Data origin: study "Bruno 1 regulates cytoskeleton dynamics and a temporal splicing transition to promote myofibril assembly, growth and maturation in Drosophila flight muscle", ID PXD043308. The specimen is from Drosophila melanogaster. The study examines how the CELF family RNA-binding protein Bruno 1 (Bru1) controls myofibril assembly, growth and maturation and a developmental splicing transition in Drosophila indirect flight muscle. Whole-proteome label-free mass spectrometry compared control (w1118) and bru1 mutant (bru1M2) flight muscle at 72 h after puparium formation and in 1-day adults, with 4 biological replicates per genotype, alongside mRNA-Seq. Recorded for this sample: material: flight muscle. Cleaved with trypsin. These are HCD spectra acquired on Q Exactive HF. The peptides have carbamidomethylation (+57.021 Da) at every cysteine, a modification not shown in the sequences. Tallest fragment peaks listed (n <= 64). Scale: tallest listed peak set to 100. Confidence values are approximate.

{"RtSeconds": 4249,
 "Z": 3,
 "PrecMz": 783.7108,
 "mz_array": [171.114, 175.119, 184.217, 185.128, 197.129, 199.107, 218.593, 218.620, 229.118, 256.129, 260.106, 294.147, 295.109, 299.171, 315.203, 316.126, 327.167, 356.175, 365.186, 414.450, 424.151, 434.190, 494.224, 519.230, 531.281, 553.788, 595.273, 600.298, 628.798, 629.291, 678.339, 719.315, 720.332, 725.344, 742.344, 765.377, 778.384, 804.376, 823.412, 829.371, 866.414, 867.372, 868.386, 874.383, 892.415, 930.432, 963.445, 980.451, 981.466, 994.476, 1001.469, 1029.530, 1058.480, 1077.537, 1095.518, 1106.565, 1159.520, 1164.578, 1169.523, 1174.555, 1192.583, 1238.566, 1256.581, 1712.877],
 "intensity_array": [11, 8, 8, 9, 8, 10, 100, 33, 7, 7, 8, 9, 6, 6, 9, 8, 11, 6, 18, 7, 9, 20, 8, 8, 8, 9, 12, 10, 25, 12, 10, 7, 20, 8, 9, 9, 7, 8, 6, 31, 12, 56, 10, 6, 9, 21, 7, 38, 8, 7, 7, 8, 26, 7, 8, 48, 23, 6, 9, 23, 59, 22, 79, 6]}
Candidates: {"LAMQEFM(+15.99)ILPTGATSFTEAM(+15.99)K": "probable, 90%", "LAM(+15.99)QEFMILPTGATSFTEAM(+15.99)K": "unlikely, 5%"}
Same sequence; the site is what is uncertain.
Mods: oxidation on M7 and oxidation on M20 | Elemental formula: C103H165N23O33S3 | Precursor error: +0.1 ppm | Share of listed intensity explained: 54% | Backbone bonds with an ion: 15 of 20 | From protein: Enolase (Eno, P15007) | Observed mass: 2348.111 Da
Peaks accounted for for the first candidate:
294.147 y2
365.186 y3
494.224 y4
595.273 y5
742.344 y6
829.371 y7
930.432 y8
1001.469 y9
1058.480 y10
1159.520 y11
1256.581 y12
628.798 y12^2
185.128 b2
720.332 b6
867.372 b7
980.451 b8
765.377 y7-CH4SO
994.476 y10-CH4SO
1192.583 y12-CH4SO
1238.566 y12-H2O
963.445 b8-NH3
171.114 internal-PT-CO
199.107 internal-PT
256.129 internal-PTG
260.106 internal-MQ
295.109 internal-FM(+15.99)
327.167 internal-PTGA
424.151 internal-EFM(+15.99)